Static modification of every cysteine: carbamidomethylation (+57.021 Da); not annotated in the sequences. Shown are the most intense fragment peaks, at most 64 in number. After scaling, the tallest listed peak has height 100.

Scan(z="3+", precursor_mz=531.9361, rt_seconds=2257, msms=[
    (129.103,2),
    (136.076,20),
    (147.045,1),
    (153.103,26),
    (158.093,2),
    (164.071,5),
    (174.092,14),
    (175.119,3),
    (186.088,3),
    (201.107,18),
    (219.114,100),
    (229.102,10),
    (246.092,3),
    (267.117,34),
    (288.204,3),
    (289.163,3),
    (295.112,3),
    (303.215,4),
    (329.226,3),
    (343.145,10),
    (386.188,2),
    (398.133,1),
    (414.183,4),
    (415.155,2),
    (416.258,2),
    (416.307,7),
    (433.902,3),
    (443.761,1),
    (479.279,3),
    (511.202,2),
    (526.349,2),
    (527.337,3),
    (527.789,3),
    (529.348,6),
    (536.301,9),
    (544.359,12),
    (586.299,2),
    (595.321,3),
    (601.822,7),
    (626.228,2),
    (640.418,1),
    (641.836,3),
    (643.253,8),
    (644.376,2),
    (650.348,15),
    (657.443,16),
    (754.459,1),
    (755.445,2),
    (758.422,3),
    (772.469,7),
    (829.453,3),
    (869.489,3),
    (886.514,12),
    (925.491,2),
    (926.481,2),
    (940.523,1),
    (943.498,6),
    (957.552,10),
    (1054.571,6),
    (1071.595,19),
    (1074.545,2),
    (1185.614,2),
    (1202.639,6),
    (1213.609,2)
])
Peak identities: y2 +RK at 303.22, y4 +QL at 544.36, y5 +L at 657.44, y5++ at 329.23, y6 +D at 772.47, y7 +N at 886.51, y7++ at 443.76, y8 +A at 957.55, y8++ at 479.28, y9 +N at 1071.60, y9++ at 536.30, y10 +M at 1202.64, y10++ at 601.82, y11++ +P at 650.35, y11+++ at 433.90, b2 +YM at 295.11, y1-H2O at 129.10, y4-H2O at 526.35, y4-NH3 at 527.34, y5-NH3 at 640.42, y6-H2O at 754.46, y6-NH3 at 755.45, y7-NH3 at 869.49, y8-NH3 at 940.52, y9-NH3 at 1054.57, y9-NH3++ at 527.79, y10-NH3 at 1185.61, y11-NH3++ at 641.84, a2 at 267.12, internal-NA-CO at 158.09, internal-NA at 186.09, internal-MP-CO at 201.11, internal-MP at 229.10, internal-MN at 246.09, internal-PMN at 343.15, internal-PMNA at 414.18, internal-PMNAND at 643.25, imm. Y at 136.08
Rank 1: YMPMNANDLQLRK
Conf.: confident
Theoretical neutral mass: 1592.7803 Da; Precursor mass error: +3.9 ppm; Intensity explained: 57%; Organism: Homo sapiens; Measured neutral mass: 1592.786 Da

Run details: The sample was prepared from Homo sapiens. Fragmentation was carried out by HCD.